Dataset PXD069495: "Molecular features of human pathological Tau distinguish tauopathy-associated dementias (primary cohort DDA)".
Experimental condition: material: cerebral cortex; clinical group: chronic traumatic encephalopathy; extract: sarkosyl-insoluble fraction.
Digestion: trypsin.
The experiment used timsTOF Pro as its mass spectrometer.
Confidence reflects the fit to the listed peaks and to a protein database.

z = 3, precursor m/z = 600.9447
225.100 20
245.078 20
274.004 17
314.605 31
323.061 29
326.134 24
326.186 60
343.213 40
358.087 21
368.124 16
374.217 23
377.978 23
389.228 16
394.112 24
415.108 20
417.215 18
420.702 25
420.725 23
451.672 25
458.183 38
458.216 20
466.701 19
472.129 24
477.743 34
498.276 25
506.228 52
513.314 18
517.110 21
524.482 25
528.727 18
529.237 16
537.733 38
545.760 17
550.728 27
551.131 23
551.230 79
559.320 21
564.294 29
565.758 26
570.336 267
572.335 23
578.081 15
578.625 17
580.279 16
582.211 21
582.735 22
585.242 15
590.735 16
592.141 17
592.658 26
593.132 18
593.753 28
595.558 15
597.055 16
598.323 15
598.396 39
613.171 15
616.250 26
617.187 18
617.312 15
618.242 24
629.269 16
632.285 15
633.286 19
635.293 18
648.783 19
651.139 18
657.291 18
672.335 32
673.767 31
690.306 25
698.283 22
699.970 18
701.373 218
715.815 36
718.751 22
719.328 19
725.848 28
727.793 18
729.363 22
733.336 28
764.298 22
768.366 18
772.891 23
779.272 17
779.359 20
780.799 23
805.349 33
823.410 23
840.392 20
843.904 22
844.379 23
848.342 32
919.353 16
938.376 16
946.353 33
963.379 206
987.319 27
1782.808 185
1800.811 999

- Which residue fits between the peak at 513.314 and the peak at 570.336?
  The residue matching the gap of 57.022 is glycine (G), residue mass 57.021.

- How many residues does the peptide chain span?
  The peptide is 17 residues long.

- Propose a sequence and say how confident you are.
  RGGTMETDDHMGGIPAR
How sure: 99%

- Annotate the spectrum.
  y3-NH3+ (326.186) | y3+ (343.213) | int(DDH) (368.124) | y5+ (513.314) | b10++ (550.728) | y6+ (570.336) | b11++ (616.250) | b6+ (632.285) | y7+ (701.373) | b7+ (733.336) | b16-NH3++ (805.349) | b8+ (848.342) | b9-NH3+ (946.353) | b9+ (963.379) | p+ (1800.811)

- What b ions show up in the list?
  b6, b7, b8, b9, b10 and b11.

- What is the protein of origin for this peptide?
  Phosphatidylinositol 4-phosphate 5-kinase type-1 alpha (PIP5K1A, Q99755), residues 373 to 389 (other genes whose proteins hold it: 1).

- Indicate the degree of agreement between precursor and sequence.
  The m/z calculates to 600.9420, so the error is +4.4 ppm.